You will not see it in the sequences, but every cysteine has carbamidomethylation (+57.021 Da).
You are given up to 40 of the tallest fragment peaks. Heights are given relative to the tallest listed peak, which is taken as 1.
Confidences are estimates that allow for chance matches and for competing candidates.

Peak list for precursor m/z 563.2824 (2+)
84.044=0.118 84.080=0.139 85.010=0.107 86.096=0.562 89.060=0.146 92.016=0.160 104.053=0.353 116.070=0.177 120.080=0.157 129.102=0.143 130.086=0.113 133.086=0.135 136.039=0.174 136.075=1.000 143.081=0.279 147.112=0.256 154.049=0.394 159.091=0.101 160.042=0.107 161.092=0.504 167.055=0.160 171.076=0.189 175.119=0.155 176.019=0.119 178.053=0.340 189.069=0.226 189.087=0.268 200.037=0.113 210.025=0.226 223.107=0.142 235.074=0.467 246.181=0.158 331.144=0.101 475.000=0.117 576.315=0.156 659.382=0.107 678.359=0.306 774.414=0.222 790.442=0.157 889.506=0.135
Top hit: TSYDINWVK (prob. 99%)
PTMs: none
Molecular formula: C52H76N12O16
Bond coverage: 5 of 8
Specificity: one end was not made by the enzyme
Residues the ladder does not order: T1-S2, I5-W7
Marked peaks:
  136.075 imm. Y
  86.096 imm. L/I
  161.092 a2
  189.087 b2
  147.112 y1
  774.414 y6
  171.076 b2-18
  246.181 y2
  129.102 y1-18
  84.080 imm. K-17
  130.086 y1-17
  659.382 y5
  159.091 imm. W

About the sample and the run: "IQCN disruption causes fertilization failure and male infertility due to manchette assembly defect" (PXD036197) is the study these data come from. Derived from Mus musculus. Sample details: strain: C57BL/6J; material: testis; time: 8 weeks of age; extract: calmodulin immunoprecipitation eluate. For digestion, trypsin was used. Spectrometer: Q Exactive HF. Fragments with a clear isotope pattern were recalculated as singly charged ions.